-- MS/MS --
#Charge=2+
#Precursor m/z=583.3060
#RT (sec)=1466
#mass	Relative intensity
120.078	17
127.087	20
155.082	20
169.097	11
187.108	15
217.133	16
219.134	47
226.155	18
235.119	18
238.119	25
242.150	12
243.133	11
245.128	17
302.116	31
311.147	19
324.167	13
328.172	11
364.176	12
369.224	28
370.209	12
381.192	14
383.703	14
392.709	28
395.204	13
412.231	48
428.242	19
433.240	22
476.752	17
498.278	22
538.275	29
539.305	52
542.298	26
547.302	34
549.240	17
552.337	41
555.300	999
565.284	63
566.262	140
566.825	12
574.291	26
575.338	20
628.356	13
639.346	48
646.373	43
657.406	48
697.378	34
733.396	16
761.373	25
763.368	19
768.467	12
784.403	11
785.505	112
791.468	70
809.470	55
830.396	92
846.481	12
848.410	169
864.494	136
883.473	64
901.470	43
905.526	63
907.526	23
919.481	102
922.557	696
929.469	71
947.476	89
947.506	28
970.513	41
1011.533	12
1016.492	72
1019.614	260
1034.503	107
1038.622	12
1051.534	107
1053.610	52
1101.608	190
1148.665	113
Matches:
1. GPM(ox)PKPHSVSL | 0.99
Modified residues: oxidation on M3
Precursor error: +1.1 ppm
Backbone bonds with an ion: 8 of 10
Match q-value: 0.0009
Protein: Vesicle-associated membrane protein-associated protein A (VAPA, Q9P0L0)
Measured neutral mass: 1164.597 Da
Order taken from the database: G1-P2, P4-K5
Peak labels: 127.09 = a2, 155.08 = b2, 219.13 = y2, 238.12 = b3-CH4SO, 302.12 = b3, 381.19 = b7(2+), 542.30 = y5, 639.35 = y6, 697.38 = b7-CH4SO, 761.37 = b7, 830.40 = b8-H2O, 846.48 = y8-H2O, 848.41 = b8, 864.49 = y8, 883.47 = b9-CH4SO, 919.48 = a9, 929.47 = b9-H2O, 947.48 = b9, 970.51 = b10-CH4SO, 1011.53 = y9, 1016.49 = b10-H2O, 1034.50 = b10
Probable co-eluting peptide: FPHKRLQQL [z=2] - 245.13 = b2, 657.41 = y5, 785.51 = y6, 907.53 = b7, 922.56 = y7, 1019.61 = y8

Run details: Species: Homo sapiens. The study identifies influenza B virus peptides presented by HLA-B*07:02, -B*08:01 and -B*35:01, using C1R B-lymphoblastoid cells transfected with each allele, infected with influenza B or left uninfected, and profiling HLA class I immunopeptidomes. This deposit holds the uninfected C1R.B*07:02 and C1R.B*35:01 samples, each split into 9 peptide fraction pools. Enzyme field: none; sample not digested. Mass spectrometer: Q Exactive.